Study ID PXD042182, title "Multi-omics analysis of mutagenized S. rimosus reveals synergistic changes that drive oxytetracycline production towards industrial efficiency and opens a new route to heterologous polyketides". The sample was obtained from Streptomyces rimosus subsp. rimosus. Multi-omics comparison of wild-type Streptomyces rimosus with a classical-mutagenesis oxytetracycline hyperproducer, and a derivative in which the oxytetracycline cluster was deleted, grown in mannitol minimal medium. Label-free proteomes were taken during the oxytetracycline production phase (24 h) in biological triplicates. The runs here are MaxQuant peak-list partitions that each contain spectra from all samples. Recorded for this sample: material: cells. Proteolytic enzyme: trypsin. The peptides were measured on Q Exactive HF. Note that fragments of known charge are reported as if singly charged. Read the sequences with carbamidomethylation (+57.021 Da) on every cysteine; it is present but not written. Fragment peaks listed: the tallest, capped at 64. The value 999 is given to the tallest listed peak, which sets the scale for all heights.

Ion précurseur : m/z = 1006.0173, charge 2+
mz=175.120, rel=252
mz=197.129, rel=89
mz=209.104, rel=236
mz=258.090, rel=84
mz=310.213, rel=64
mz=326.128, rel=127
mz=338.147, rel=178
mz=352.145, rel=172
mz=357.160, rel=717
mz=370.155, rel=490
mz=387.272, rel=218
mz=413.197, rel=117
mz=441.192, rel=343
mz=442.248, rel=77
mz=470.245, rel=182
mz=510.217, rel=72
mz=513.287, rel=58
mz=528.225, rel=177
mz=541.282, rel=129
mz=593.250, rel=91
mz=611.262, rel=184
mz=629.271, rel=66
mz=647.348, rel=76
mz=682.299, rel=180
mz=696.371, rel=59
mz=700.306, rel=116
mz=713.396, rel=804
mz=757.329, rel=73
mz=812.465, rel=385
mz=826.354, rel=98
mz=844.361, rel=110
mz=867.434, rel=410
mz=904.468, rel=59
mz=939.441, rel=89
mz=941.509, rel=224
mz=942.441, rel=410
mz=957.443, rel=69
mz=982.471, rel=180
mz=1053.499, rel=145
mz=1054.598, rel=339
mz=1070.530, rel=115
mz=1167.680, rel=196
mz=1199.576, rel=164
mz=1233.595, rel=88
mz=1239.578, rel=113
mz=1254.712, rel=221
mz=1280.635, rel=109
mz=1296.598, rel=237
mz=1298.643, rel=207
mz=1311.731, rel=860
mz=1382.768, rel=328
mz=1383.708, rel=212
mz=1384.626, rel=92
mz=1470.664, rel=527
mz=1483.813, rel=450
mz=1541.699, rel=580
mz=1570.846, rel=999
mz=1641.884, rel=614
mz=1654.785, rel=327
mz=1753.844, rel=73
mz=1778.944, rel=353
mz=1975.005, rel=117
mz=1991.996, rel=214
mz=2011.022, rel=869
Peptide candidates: {"MTHASTAGSLLEVPNDLVR": 0.99}
Chemical formula: C85H143N25O29S
Calculated mass: 2010.0204 Da
Error: -0.2 ppm
Share of listed intensity explained: 65%
Measured neutral mass: 2010.020 Da
Residues whose order the peaks leave open: M1-T2, P14-D16, L17-V18
Peak assignments: 175.120 [y1 +R] | 387.272 [y3 +LV] | 713.396 [y6 +PND] | 812.465 [y7 +V] | 941.509 [y8 +E] | 1054.598 [y9 +L] | 1167.680 [y10 +L] | 1254.712 [y11 +S] | 1311.731 [y12 +G] | 1382.768 [y13 +A] | 1483.813 [y14 +T] | 1570.846 [y15 +S] | 1641.884 [y16 +A] | 1778.944 [y17 +H] | 370.155 [b3 +MTH] | 441.192 [b4 +A] | 528.225 [b5 +S] | 629.271 [b6 +T] | 700.306 [b7 +A] | 757.329 [b8 +G] | 844.361 [b9 +S] | 957.443 [b10 +L] | 1070.530 [b11 +L] | 1199.576 [b12 +E] | 1298.643 [b13 +V] | 696.371 [y6-NH3] | 352.145 [b3-H2O] | 510.217 [b5-H2O] | 611.262 [b6-H2O] | 682.299 [b7-H2O] | 826.354 [b9-H2O] | 939.441 [b10-H2O] | 1280.635 [b13-H2O] | 413.197 [a4] | 2011.022 [parent] | 197.129 [int. VP] | 209.104 [int. HA]